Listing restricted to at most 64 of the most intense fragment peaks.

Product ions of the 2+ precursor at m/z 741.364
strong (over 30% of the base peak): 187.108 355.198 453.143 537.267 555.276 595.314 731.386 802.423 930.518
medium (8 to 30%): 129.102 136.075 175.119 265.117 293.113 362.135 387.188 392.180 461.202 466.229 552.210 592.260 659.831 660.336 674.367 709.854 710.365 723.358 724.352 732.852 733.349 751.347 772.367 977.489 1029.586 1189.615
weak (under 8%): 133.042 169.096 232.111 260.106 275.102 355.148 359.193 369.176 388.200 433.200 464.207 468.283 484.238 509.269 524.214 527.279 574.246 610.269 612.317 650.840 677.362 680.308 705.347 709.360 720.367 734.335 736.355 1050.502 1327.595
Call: YEC[Carbamidomethyl]VKAPVC[Carbamidomethyl]LSR
Assignment confidence: confident, 99%
Modified residues: carbamidomethylation on C3 and carbamidomethylation on C9; Share of listed intensity explained: 52%; Backbone bonds with an ion: 7 of 11; Residues the ladder does not order: P7-S11
Fragment annotation: [(731.39, "y6"), (802.42, "y7"), (930.52, "y8"), (595.31, "y10++"), (453.14, "b3"), (751.35, "b6"), (733.35, "parent-NH3++ isotope"), (732.85, "parent-NH3++"), (1029.59, "y9"), (293.11, "b2"), (552.21, "b4"), (265.12, "a2"), (1189.62, "y10"), (136.08, "imm(Y)"), (660.34, "y11++ isotope"), (659.83, "y11++"), (175.12, "y1"), (680.31, "b5"), (260.11, "internal C[Carbamidomethyl]V"), (388.20, "internal C[Carbamidomethyl]VK"), (133.04, "imm(C(cam))"), (524.21, "a4"), (169.10, "internal AP"), (232.11, "internal C[Carbamidomethyl]V-CO"), (275.10, "b2-H2O")]

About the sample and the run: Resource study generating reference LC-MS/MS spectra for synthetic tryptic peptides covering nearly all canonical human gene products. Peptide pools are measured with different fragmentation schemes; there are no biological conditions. The sample: run type: standard. Fragmentation type: HCD. Source: synthetic peptides.